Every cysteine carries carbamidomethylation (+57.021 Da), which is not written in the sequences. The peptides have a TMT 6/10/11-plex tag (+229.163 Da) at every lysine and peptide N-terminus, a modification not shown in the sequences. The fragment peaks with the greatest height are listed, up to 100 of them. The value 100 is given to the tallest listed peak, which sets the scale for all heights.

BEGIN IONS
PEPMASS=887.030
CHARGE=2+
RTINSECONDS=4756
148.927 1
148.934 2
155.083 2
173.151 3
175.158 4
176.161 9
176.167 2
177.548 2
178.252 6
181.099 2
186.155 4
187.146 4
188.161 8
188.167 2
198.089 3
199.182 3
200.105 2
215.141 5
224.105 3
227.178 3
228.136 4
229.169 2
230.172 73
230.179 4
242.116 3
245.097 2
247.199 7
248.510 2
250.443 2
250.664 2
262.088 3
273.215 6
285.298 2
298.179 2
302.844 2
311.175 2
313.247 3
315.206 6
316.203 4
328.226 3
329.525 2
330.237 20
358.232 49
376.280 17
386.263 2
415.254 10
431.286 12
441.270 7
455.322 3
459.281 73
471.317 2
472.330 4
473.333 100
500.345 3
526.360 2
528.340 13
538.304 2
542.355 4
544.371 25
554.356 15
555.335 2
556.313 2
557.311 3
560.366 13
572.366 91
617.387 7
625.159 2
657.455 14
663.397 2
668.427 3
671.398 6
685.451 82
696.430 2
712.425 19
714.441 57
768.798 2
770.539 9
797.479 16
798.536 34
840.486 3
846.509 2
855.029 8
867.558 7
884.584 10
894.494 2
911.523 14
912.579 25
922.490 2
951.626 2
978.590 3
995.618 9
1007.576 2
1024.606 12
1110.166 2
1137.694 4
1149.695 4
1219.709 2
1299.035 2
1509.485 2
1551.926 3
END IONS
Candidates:
1. QTLIINM[+15.9949]PGSPK (high, 99%)
Elemental formula: C73[13C]8H139N17[15N]2O22S
Explained intensity: 81%
Cleavages seen: 11 of 11
Species: Desulfitobacterium hafniense
Neutral mass: 1772.045 Da
Matched peaks: y2+ (473.333) | b3+ (572.366) | b4+ (685.451) | tag ion (230.172) | b2+ (459.281) | y5+ (714.441) | b1+ (358.232) | b5+ (798.536) | b6+ (912.579) | a3+ (544.371) | a1+ (330.237) | y1+ (376.280) | y6-CH4SO+ (797.479) | b3-H2O+ (554.356) | a4+ (657.455) | y7-CH4SO+ (911.523) | y3+ (560.366) | y8-CH4SO+ (1024.606) | a2+ (431.286) | a6+ (884.584) | b7-CH4SO+ (995.618) | a5+ (770.539) | precursor-CH4SO++ (855.029) | b2-H2O+ (441.270) | y4+ (617.387) | int. TL (215.141) | y9-CH4SO+ (1137.694) | y3-H2O+ (542.355) | int. IN (228.136) | b9-CH4SO+ (1149.695) | int. TL-CO (187.146) | b4-NH3+ (668.427) | int. LI-CO (199.182) | int. PGS (242.116) | int. TLI (328.226) | int. LI (227.178) | y2-H2O+ (455.322) | int. NM[+15.9949] (262.088) | int. PGS-H2O (224.105) | y5-H2O+ (696.430) | b3-NH3+ (555.335) | int. M[+15.9949]P (245.097) | int. PG (155.083)

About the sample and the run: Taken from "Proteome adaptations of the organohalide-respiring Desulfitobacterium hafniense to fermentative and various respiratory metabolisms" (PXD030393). Sample source (organism): Desulfitobacterium hafniense DCB-2. Protein cleavage by trypsin. Spectra were recorded on Orbitrap Fusion Lumos using HCD fragmentation.